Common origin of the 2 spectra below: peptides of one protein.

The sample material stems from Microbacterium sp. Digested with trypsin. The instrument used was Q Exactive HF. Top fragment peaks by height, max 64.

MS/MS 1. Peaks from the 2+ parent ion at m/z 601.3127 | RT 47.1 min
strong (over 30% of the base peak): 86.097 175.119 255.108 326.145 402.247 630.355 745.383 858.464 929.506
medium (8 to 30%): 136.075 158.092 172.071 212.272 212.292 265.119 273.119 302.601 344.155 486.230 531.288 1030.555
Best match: NGTAIDVEGAVR
Confidence in the match: near certain, 99%
Labelled peaks: {"86.097": "immonium L/I", "158.092": "y1-NH3", "172.071": "b2", "175.119": "y1", "255.108": "b3-H2O", "273.119": "b3", "326.145": "b4-H2O", "344.155": "b4", "402.247": "y4", "531.288": "y5", "630.355": "y6", "745.383": "y7", "858.464": "y8", "929.506": "y9", "1030.555": "y10"}

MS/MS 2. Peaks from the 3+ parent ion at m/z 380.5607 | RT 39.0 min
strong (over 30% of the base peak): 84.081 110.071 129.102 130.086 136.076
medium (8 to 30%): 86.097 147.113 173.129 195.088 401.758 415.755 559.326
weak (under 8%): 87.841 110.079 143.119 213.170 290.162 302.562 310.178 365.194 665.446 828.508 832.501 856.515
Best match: HGLGIRPVYK
Confidence in the match: near certain, 99%
Labelled peaks: {"84.081": "immonium K-NH3", "86.097": "immonium L/I", "110.071": "immonium H", "129.102": "y1-H2O", "130.086": "y1-NH3", "136.076": "immonium Y", "147.113": "y1", "195.088": "b2", "290.162": "b3-H2O", "310.178": "y2", "365.194": "b4", "415.755": "b8++", "832.501": "y7"}

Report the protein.
Carbamoyl phosphate synthase large chain (carB, A0AAJ5VEA5, Microbacterium maritypicum).

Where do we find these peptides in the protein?
HGLGIRPVYK (512-521), NGTAIDVEGAVR (689-700).

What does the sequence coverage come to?
Coverage = 22/1095 residues = 2%.